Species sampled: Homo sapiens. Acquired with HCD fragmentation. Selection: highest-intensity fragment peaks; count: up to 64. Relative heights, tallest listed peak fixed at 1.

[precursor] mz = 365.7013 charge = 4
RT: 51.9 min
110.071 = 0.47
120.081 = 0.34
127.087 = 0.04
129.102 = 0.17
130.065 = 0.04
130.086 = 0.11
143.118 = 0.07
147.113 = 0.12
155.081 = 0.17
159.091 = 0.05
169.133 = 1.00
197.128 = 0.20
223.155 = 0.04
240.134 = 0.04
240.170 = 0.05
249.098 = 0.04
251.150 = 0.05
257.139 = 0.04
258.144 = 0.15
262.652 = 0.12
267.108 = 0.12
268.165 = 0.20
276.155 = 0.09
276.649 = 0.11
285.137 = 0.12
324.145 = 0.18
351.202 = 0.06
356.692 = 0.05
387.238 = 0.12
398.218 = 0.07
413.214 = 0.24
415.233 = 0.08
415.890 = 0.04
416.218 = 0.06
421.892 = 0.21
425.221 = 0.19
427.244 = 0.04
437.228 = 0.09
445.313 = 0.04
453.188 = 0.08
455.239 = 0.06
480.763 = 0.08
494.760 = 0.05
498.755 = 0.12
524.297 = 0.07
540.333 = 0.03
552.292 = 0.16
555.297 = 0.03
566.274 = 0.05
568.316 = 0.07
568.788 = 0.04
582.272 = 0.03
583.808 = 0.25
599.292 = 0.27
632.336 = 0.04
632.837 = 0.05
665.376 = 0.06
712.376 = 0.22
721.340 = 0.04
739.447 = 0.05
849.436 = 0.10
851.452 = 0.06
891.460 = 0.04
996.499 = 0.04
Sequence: PVPGLFHLWHEK
Confidence: confident
PTMs: none
Chemical formula: C72H102N18O15
Calculated monoisotopic mass: 1458.7772 Da
Explained intensity: 84%
Source protein: Chondroitin sulfate N-acetylgalactosaminyltransferase 2 (CSGALNACT2, Q8N6G5)
Residues: 477-488
Order taken from the database: P1-V2
Fragment ions: y1 at 147.113, y2 at 276.155, y3 at 413.214, y4 at 599.292, y5 at 712.376, y5^2 at 356.692, y6 at 849.436, y6^2 at 425.221, y7 at 996.499, y7^2 at 498.755, y8^2 at 555.297, y9^2 at 583.808, y10^2 at 632.336, y10^3 at 421.892, b2 at 197.128, b4 at 351.202, y1-H2O at 129.102, y1-NH3 at 130.086, y2-H2O at 258.144, y4-NH3 at 582.272, y6-H2O^2 at 416.218, a2 at 169.133, int PG-CO at 127.087, int PG at 155.081, int HL-CO at 223.155, int HE-H2O at 249.098, int HL at 251.150, int FH-CO at 257.139, int HE at 267.108, int PGL at 268.165, int FH at 285.137, int WH at 324.145, int LFH at 398.218, int PGLF at 415.233, int HLW at 437.228, int WHE at 453.188, int GLFH at 455.239, int PGLFH at 552.292, int LWHE at 566.274, int PGLFHL at 665.376, imm. H at 110.071, imm. F at 120.081, imm. W at 159.091, y10^2 M+1 at 632.837